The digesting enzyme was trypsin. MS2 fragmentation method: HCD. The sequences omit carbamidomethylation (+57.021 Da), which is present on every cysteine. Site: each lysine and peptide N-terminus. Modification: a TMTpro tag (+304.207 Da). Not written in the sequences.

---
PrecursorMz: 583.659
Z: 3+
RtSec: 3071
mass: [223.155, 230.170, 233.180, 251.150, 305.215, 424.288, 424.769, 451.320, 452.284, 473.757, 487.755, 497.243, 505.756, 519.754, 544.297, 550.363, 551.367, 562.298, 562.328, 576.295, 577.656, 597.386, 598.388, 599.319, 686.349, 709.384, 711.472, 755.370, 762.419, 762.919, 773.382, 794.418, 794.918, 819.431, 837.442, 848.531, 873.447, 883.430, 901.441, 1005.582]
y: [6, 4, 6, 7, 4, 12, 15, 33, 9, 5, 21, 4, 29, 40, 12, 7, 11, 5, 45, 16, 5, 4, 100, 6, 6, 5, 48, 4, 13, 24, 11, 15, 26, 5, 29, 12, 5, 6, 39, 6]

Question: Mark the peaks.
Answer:
m/z 451.320: y1
m/z 598.388: y2
m/z 711.472: y3
m/z 848.531: y4
m/z 424.769: y4(2+)
m/z 452.284: b1
m/z 599.319: b2
m/z 686.349: b3
m/z 773.382: b4
m/z 901.441: b5
m/z 519.754: b6(2+)
m/z 576.295: b7(2+)
m/z 709.384: b4-CH4SO
m/z 755.370: b4-H2O
m/z 837.442: b5-CH4SO
m/z 883.430: b5-H2O
m/z 424.288: a1
m/z 873.447: a5
m/z 562.328: prec-CH4SO(3+)
m/z 577.656: prec-H2O(3+)
m/z 223.155: internal-HL-CO
m/z 251.150: internal-HL
m/z 305.215: cleaved tag

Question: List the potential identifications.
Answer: FM[Oxidation]SSQHLFK (confidence 99%)

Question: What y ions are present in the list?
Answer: y1, y2, y3 and y4.

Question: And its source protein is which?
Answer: Brefeldin A-inhibited guanine nucleotide-exchange protein 2 (Arfgef2, A2A5R2), residues 1612 to 1620.

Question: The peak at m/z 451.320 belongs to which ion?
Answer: Ion: y1. m/z: 451.320. Corresponds to the last residue (K), charge 1+.

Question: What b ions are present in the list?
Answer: b1, b2, b3, b4, b5, b6 and b7.